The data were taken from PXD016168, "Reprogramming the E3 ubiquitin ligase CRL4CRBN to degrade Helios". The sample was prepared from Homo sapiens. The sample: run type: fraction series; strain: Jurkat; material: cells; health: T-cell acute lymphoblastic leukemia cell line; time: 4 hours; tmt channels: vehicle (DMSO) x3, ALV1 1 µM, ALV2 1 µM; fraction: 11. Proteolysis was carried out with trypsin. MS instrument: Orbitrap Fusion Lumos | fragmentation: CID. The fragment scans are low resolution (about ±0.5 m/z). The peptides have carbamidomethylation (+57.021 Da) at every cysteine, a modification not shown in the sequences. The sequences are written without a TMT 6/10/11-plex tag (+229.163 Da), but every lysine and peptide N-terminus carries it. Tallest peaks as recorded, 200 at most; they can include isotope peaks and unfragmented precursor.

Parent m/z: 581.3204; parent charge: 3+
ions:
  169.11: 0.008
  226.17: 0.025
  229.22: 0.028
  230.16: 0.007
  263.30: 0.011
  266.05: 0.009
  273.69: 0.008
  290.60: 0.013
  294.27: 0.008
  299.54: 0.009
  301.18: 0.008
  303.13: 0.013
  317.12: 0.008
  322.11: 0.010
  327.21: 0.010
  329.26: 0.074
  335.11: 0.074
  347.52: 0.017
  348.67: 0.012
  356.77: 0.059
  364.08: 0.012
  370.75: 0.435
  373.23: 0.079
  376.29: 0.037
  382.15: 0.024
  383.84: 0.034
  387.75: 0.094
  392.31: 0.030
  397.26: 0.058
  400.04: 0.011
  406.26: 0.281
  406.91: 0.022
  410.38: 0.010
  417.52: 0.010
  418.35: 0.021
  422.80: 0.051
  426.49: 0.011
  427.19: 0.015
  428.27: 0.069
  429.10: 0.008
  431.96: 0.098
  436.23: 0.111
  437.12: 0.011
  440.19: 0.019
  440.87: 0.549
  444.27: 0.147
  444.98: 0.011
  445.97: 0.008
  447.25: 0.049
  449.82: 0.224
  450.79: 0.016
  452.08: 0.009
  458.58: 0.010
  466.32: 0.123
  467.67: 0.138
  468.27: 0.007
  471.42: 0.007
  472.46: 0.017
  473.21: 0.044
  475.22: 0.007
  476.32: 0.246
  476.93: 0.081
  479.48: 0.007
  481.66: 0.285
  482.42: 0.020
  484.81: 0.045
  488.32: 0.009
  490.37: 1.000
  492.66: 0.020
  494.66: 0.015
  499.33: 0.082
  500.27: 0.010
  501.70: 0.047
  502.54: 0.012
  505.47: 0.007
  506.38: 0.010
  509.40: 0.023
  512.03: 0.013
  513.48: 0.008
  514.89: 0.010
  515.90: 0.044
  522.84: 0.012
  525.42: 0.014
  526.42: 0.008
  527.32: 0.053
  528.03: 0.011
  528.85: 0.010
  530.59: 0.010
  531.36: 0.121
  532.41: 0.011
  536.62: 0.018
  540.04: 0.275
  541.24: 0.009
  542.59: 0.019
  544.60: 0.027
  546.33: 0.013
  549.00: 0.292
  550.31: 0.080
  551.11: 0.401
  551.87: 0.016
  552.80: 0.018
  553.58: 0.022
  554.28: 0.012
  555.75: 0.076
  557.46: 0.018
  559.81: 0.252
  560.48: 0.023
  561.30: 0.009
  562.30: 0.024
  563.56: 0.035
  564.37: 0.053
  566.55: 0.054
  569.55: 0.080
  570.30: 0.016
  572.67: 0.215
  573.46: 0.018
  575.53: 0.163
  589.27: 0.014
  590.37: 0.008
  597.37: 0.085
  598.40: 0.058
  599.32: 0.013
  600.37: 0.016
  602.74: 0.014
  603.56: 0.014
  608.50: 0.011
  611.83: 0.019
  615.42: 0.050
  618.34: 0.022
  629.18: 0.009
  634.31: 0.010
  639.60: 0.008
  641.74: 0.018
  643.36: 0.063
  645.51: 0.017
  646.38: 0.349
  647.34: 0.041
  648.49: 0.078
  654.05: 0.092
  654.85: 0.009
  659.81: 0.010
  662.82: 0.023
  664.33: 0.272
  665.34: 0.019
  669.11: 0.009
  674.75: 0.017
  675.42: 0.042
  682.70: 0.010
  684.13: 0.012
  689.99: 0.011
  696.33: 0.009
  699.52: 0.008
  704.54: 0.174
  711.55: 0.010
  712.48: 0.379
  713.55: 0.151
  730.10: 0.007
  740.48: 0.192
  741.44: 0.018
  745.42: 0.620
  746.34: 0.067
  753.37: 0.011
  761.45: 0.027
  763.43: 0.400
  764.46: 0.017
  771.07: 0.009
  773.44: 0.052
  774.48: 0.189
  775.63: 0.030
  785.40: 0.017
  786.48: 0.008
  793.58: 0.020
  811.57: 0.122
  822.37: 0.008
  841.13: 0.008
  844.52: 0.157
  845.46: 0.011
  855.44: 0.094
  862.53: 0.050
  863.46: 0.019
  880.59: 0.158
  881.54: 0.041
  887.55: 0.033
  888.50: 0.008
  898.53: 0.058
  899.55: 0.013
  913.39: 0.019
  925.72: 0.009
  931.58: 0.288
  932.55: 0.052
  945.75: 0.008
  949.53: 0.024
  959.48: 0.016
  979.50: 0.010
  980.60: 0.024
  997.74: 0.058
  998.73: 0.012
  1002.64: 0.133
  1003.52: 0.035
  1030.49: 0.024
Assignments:
b1+ 329.26
y2+ 335.11
y7++ or b7-H2O++ 431.96
y3+ 436.23
y3+ iso1 437.12
b7++ 440.87
y8++ 466.32
b8++ 490.37
a3+ 499.33
b3-H2O+ 509.40
y9++ 515.90
b3+ 527.32
b9++ 540.04
precursor-H2O+++ 575.53
b10++ 597.37
y5-H2O+ 646.38
b11++ 654.05
y5+ 664.33
y5+ iso1 665.34
b12++ 704.54
b5+ 712.48
b5+ iso1 713.55
y6-H2O+ 745.42
y6-H2O+ iso1 746.34
y6+ 763.43
y6+ iso1 764.46
b6+ 811.57
y7-H2O+ 844.52
y7-H2O+ iso1 845.46
b7+ 880.59
b7+ iso1 881.54
y8+ 931.58
y8+ iso1 932.55
y9+ 1030.49
Top hit: VPTANVS[Dehydrated]VVDLTCR (confidence 70%); or VPTANVSVVD[Dehydrated]LTCR (confidence 10%); or something else (confidence 20%)